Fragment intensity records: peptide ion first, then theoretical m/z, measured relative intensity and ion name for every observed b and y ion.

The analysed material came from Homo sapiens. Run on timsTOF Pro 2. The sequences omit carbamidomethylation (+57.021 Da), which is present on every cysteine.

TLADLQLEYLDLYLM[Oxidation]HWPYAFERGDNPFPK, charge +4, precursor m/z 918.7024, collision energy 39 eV
    (215.14,909) b2
    (244.17,999) y2
    (286.18,470) b3
    (401.20,735) b4
    (514.29,825) b5
    (602.33,503) y5
    (642.35,728) b6
    (720.85,470) y12^2
    (755.43,58) b7
    (769.38,690) y13^2
    (862.41,503) y14^2
    (884.47,477) b8
    (1004.46,825) y16^2
    (1047.54,522) b9
    (1061.00,921) y17^2
    (1116.56,303) b18^2
    (1142.54,683) y18^2
    (1160.62,670) b10
    (1199.08,580) y19^2
    (1275.65,400) b11
    (1313.13,458) y21^2
    (1459.19,329) y23^2

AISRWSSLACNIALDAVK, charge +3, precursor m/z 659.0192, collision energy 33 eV
    (246.18,72) y2
    (272.16,169) b3
    (308.69,84) y6^2
    (317.22,133) y3
    (351.19,125) b6^2
    (365.23,122) y7^2
    (394.71,152) b7^2
    (428.26,102) b4
    (432.25,119) y4
    (451.25,133) b8^2
    (486.77,122) b9^2
    (502.27,130) y9^2
    (537.78,153) y10^2
    (545.33,133) y5
    (566.78,142) b10^2
    (614.34,139) b5
    (616.37,999) y6
    (623.80,198) b11^2
    (680.35,130) b12^2
    (681.36,10) y13^2
    (701.37,129) b6
    (715.86,100) b13^2
    (729.45,187) y7
    (772.41,135) b14^2
    (788.40,466) b7
    (829.92,146) b15^2
    (843.49,483) y8
    (852.45,99) y15^2
    (895.96,198) y16^2
    (901.49,337) b8
    (914.97,188) b17^2
    (972.53,122) b9
    (1003.52,395) y9
    (1074.56,115) y10
    (1132.56,69) b10
    (1187.65,69) y11
    (1246.60,120) b11
    (1274.68,77) y12
    (1359.68,75) b12
    (1361.71,78) y13

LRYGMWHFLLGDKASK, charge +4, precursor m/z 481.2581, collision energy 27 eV
    (305.18,567) y3
    (404.20,798) b6^2
    (433.28,321) y4
    (472.73,999) b7^2
    (490.28,141) b4
    (546.27,618) b8^2
    (548.30,346) y5
    (558.31,552) y10^2
    (602.81,552) b9^2
    (605.33,607) y6
    (621.32,141) b5
    (659.35,377) b10^2
    (687.86,582) b11^2
    (718.41,371) y7
    (745.37,798) b12^2
    (745.38,115) y13^2
    (807.40,547) b6
    (809.42,266) b13^2
    (831.49,708) y8
    (888.46,417) b15^2
    (944.46,251) b7
    (978.56,522) y9
    (1091.52,336) b8

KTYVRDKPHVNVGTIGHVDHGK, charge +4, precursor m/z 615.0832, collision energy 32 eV
    (375.19,62) y7^2
    (456.22,513) y4
    (494.78,985) b8^2
    (555.29,694) y5
    (563.31,909) b9^2
    (612.85,902) b10^2
    (617.32,833) y12^2
    (666.85,666) y13^2
    (692.35,375) y6
    (735.38,569) y14^2
    (749.37,465) y7
    (798.44,694) b14^2
    (883.49,999) b16^2
    (891.50,250) b7
    (1001.55,590) b18^2
    (1020.52,389) y10
    (1059.07,673) b19^2
    (1125.62,180) b9

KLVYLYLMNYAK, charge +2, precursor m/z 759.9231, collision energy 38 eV
    (242.19,460) b2
    (341.25,544) b3
    (381.21,821) y3
    (495.26,415) y4
    (504.32,544) b4
    (617.40,999) b5
    (626.30,351) y5
    (739.38,475) y6
    (780.47,757) b6
    (893.55,430) b7
    (902.44,425) y7
    (1015.53,376) y8
    (1024.59,282) b8
    (1138.63,153) b9
    (1178.59,400) y9
    (1277.66,376) y10
    (1372.73,287) b11
    (1390.74,262) y11

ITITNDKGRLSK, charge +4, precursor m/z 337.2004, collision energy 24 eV
    (328.22,362) b3
    (402.24,492) y7^2
    (459.26,465) y8^2
    (503.33,408) y4
    (509.79,275) y9^2
    (560.35,999) y5
    (566.33,156) y10^2
    (688.45,709) y6
    (803.47,240) y7
    (917.52,259) y8

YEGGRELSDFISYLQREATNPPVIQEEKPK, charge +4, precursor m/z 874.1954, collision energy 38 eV
    (436.25,311) y7^2
    (501.30,508) y4
    (534.31,410) y9^2
    (577.76,450) b10^2
    (582.83,999) y10^2
    (639.86,524) y11^2
    (758.40,479) y6
    (815.89,340) b14^2
    (868.47,639) y15^2
    (871.49,242) y7
    (932.50,344) y16^2
    (970.56,291) y8
    (989.04,385) y17^2
    (1007.44,454) b9
    (1022.49,508) b17^2
    (1058.01,303) b18^2
    (1067.61,78) y9
    (1070.57,422) y18^2
    (1108.53,508) b19^2
    (1114.09,233) y19^2
    (1154.51,319) b10
    (1165.56,307) b20^2
    (1170.63,369) y20^2
    (1561.76,209) b27^2

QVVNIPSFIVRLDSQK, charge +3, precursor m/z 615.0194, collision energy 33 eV
    (228.13,118) b2
    (275.17,105) y2
    (327.20,96) b3
    (362.20,171) y3
    (373.71,53) y6^2
    (423.25,81) y7^2
    (441.25,105) b4
    (477.23,40) y4
    (479.79,109) y8^2
    (553.32,127) y9^2
    (554.33,39) b5
    (590.31,101) y5
    (596.84,92) y10^2
    (627.37,77) b11^2
    (645.36,999) y11^2
    (701.91,229) y12^2
    (746.42,95) y6
    (758.93,185) y13^2
    (808.46,520) y14^2
    (845.48,20) y7
    (848.97,100) b15^2
    (858.00,135) y15^2
    (958.57,68) y8
    (1105.64,57) y9
    (1192.67,47) y10
    (1289.72,80) y11
    (1402.81,58) y12

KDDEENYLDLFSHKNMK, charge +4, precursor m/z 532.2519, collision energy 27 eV
    (359.16,243) b3
    (392.20,270) y3
    (446.23,465) y7^2
    (488.20,639) b4
    (502.77,372) y8^2
    (520.29,393) y4
    (560.28,999) y9^2
    (616.83,717) y10^2
    (617.24,231) b5
    (657.35,210) y5
    (731.28,471) b6
    (744.38,234) y6
    (891.45,183) y7
    (894.35,342) b7
    (1004.53,93) y8
    (1119.56,213) y9

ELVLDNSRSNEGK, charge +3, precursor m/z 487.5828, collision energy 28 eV
    (243.13,32) b2
    (333.18,81) y3
    (342.20,141) b3
    (389.20,164) y7^2
    (446.22,166) y8^2
    (447.22,85) y4
    (455.29,82) b4
    (503.73,451) y9^2
    (507.76,53) b9^2
    (534.25,95) y5
    (560.27,999) y10^2
    (609.81,708) y11^2
    (666.35,204) y12^2
    (690.35,104) y6
    (771.39,81) b7
    (777.38,79) y7
    (891.43,63) y8
    (1006.45,128) y9
    (1119.54,82) y10

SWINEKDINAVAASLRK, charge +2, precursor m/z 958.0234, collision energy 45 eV
    (274.12,999) b2
    (630.29,475) b5
    (645.40,142) y6
    (758.38,721) b6
    (815.51,74) y8
    (873.41,302) b7
    (929.55,327) y9
    (1042.64,845) y10
    (1100.54,660) b9
    (1157.66,537) y11
    (1285.76,179) y12

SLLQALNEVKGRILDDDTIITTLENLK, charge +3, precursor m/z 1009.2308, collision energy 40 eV
    (626.39,873) b6
    (825.98,999) b15^2
    (883.49,410) b16^2
    (931.55,473) y8
    (965.53,894) y17^2
    (968.54,326) b9
    (1029.58,683) y18^2
    (1048.07,704) b19^2
    (1260.70,547) y11
    (1375.73,820) y12

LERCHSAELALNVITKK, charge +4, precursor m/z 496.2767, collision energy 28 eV
    (275.21,240) y2
    (376.26,134) y3
    (392.18,211) b6^2
    (408.27,151) y7^2
    (427.70,185) b7^2
    (489.34,280) y4
    (492.22,530) b8^2
    (548.76,429) b9^2
    (559.27,62) b4
    (564.85,39) y10^2
    (584.28,999) b10^2
    (588.41,137) y5
    (640.82,172) b11^2
    (643.89,221) y12^2
    (696.32,208) b5
    (697.85,163) b12^2
    (702.45,293) y6
    (747.38,101) b13^2
    (783.36,69) b6
    (815.53,129) y7
    (854.39,65) b7
    (886.57,64) y8
    (983.44,96) b8
    (1096.52,108) b9
    (1167.56,70) b10
    (1280.64,127) b11